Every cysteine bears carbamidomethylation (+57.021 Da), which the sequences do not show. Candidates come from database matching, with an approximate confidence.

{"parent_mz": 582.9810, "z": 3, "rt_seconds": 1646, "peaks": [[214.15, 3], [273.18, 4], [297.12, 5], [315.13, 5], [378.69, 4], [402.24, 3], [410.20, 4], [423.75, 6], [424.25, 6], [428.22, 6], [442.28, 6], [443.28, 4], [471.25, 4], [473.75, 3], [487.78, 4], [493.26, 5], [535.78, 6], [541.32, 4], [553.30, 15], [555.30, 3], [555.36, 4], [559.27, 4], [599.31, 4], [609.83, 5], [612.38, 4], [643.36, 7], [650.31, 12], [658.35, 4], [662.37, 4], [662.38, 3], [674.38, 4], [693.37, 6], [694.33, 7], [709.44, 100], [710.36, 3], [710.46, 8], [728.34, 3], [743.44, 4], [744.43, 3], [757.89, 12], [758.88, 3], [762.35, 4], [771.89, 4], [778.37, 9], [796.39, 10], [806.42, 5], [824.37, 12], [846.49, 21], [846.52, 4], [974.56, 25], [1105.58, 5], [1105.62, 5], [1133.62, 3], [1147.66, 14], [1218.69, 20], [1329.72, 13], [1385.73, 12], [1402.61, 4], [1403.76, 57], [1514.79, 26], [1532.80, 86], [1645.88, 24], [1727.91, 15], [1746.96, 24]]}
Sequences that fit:
- TLEGQLMQHPGLGIPR, probability 99%
Chemical formula: C76H127N23O22S; Monoisotopic mass: 1745.9247 Da; Precursor mass error: -2.0 ppm; Matched intensity: 63%; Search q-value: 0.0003; Protein: Unconventional myosin-XVIIIa (Myo18a, Q9JMH9)
Identified fragments: [(442.28, "y4"), (555.36, "y5 +L"), (612.38, "y6 +G"), (709.44, "y7 +P"), (846.49, "y8 +H"), (423.75, "y8(2+)"), (974.56, "y9 +Q"), (487.78, "y9(2+)"), (1105.58, "y10 +M"), (553.30, "y10(2+)"), (1218.69, "y11 +L"), (1403.76, "y13 +GQ"), (1532.80, "y14 +E"), (1645.88, "y15 +L"), (1329.72, "y12-NH3"), (1514.79, "y14-H2O"), (757.89, "y14-H2O(2+)"), (559.27, "b10-H2O(2+)"), (315.13, "EGQ internal"), (428.22, "LEGQ internal")]

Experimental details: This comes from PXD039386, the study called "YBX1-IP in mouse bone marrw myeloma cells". Sample origin: Mus musculus. Conditions of this sample: material: bone marrow myeloma cells; treatment: immunoprecipitation with anti-YBX1 antibody; extract: YBX1 immunoprecipitate, in-gel trypsin digest. The protease here was trypsin. Instrument = Q Exactive HF; fragmentation = CID.